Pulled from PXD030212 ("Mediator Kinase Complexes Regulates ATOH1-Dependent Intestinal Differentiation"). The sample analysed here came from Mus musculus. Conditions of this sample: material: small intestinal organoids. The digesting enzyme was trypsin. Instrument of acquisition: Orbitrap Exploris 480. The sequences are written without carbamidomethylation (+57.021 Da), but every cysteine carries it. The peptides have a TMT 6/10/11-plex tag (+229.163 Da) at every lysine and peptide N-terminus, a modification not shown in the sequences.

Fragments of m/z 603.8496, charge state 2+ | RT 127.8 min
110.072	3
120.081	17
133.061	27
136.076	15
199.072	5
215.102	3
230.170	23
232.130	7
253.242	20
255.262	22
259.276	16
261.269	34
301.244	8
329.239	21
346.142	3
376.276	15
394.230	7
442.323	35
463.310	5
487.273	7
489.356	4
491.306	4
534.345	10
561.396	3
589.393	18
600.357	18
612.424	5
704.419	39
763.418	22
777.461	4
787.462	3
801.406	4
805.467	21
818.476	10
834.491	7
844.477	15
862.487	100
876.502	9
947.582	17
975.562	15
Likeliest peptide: VLFDTGLVN
Est. probability: 0.99
Modifications: only the fixed ones; Calculated monoisotopic mass: 1205.6859 Da; Error: -1.0 ppm; Cleavages seen: 8 of 8; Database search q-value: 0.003; Precursor neutral mass: 1205.685 Da; Specificity: one end was not made by the enzyme
Assignments: 133.061 y1 | 232.130 y2 | 329.239 b1 | 442.323 b2 | 589.393 b3 | 704.419 b4 | 805.467 b5 | 862.487 b6 | 215.102 y2-NH3 | 787.462 b5-H2O | 844.477 b6-H2O | 301.244 a1 | 561.396 a3 | 834.491 a6 | 120.081 imm. F | 230.170 whole tag